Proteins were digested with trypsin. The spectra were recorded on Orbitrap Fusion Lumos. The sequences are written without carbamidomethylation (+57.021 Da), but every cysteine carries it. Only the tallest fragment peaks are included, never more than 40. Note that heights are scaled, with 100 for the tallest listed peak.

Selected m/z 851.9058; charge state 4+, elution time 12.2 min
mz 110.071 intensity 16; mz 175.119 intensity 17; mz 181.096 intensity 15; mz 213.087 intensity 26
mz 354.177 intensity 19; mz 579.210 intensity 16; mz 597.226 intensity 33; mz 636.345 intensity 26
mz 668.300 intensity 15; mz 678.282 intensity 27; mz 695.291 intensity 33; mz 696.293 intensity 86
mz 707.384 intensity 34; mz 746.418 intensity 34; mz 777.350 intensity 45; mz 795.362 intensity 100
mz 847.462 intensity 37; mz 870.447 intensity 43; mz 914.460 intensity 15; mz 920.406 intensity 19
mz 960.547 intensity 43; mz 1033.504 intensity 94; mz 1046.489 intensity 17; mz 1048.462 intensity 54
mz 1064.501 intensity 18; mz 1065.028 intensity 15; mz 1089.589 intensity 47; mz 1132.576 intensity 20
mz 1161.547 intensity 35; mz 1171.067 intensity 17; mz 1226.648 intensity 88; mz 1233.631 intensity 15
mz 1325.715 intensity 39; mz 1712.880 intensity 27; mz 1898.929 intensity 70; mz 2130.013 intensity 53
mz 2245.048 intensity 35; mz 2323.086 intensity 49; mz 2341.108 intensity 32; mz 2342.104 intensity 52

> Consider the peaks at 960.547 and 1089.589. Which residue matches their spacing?
gap=129.042; residue=glutamate (E); residue mass=129.043

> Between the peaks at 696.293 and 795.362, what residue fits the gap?
The gap amounts to 99.069; the matching residue is valine (V) at residue mass 99.068.

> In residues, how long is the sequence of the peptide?
31 residues long.

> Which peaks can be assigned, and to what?
175.12 y1; 746.42 y7; 847.46 y8; 960.55 y9; 1089.59 y10; 1226.65 y11; 1325.72 y12; 1712.88 y15; 914.46 y16^2; 1898.93 y17; 2341.11 y21; 1171.07 y21^2; 597.23 b5; 696.29 b6; 795.36 b7; 1064.50 b10; 1161.55 b11; 2323.09 y21-18; 579.21 b5-18; 678.28 b6-18; 777.35 b7-18; 1046.49 b10-18; 668.30 a6; 213.09 int(PD); 110.07 imm(H); 2342.10 y21 13C

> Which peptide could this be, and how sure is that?
ESDQHVVPTAPDTEADNCIVHELTGQSSVLR
Estimated confidence: 99%

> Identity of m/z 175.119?
That peak, m/z 175.119, is y1: the last residue (R), charge 1+.

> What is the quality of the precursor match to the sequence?
m/z (calc) = 851.9060; error = -0.3 ppm.

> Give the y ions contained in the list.
y1, y7, y8, y9, y10, y11, y12, y15, y16, y17 and y21.

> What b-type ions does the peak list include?
b5, b6, b7, b10 and b11.